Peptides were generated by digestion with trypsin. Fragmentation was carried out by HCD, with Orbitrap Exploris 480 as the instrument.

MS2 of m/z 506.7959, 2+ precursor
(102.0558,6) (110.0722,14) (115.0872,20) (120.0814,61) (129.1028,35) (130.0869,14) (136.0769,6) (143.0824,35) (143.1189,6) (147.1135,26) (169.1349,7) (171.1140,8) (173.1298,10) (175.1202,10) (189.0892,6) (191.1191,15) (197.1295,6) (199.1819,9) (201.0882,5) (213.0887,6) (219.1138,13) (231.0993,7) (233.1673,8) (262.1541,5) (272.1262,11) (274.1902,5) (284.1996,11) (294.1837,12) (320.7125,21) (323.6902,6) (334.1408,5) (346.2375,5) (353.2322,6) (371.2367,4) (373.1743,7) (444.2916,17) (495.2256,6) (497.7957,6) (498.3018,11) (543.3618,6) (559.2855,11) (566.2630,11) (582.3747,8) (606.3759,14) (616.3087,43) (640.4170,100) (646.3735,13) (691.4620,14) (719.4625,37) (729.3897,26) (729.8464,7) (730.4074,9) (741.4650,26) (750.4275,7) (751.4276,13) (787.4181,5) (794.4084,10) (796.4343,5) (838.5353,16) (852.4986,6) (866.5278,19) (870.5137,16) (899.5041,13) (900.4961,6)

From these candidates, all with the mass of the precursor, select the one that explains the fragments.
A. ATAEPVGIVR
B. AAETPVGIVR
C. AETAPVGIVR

Option B.

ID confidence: 0.99
Peak identities: 640.4170 = y6, 143.0824 = b2, 741.4650 = y7, 320.7125 = y6++, 115.0872 = a2, 444.2916 = y4, 870.5137 = y8, 272.1262 = b3, 175.1202 = y1, 373.1743 = b4, 497.7957 = precursor-H2O++, 102.0558 = immonium E, 852.4986 = y8-H2O, 543.3618 = y5, 274.1902 = y2, 371.2367 = y7++